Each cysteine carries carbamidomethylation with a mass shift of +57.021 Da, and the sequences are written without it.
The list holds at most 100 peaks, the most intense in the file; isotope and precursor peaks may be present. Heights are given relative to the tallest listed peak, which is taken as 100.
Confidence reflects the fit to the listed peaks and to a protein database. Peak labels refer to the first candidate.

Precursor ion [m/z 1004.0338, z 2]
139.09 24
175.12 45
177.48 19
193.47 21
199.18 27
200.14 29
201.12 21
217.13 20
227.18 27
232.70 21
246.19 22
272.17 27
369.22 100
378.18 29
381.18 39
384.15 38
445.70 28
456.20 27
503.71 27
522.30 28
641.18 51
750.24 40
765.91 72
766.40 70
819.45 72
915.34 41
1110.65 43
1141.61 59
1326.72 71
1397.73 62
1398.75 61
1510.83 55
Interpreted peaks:
- y1, 175.12
- y2, 272.17
- y3, 369.22
- y10, 1141.61
- y12, 1326.72
- y13, 1397.73
- y14, 1510.83
- b3, 384.15
- y13 iso1, 1398.75
Peptide candidates:
1. YGYLLANAFVNVLAEPPR [0.90]
PTMs: none
Calculated mass: 2006.0625 Da
Precursor error: -4.7 ppm
Bond coverage: 8 of 17
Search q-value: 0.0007
Precursor neutral mass: 2006.053 Da
Residues whose order the peaks leave open: Y1-Y3, N7-A8, F9-E15

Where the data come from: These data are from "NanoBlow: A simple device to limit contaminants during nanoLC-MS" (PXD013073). The sample was obtained from Mus musculus. Sample details: material: brain tryptic digest; dose: 100 ng peptide injected. The proteins had been digested by trypsin. Mass spectrometer Q Exactive, fragmentation HCD.